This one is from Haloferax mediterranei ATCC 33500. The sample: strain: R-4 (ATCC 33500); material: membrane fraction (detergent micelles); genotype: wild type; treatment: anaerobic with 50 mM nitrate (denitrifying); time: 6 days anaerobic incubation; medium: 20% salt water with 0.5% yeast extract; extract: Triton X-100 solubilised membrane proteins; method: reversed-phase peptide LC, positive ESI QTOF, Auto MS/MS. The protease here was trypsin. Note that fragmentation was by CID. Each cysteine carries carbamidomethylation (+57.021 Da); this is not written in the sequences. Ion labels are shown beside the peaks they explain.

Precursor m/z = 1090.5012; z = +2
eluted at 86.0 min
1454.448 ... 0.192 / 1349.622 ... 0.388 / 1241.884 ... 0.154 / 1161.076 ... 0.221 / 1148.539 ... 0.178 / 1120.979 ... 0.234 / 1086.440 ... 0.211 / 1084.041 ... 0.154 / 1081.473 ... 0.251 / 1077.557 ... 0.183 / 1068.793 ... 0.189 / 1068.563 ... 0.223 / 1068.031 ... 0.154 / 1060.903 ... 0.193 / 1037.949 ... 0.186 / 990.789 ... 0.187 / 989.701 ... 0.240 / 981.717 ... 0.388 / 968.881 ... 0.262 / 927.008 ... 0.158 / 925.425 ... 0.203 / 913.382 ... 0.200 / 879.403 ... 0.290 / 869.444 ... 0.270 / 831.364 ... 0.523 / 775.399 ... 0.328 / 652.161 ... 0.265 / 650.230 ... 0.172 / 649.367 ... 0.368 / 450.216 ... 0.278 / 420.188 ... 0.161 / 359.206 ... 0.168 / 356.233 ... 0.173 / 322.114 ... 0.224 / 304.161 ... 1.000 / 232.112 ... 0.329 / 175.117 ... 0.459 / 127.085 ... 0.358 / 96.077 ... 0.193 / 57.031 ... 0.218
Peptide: unknown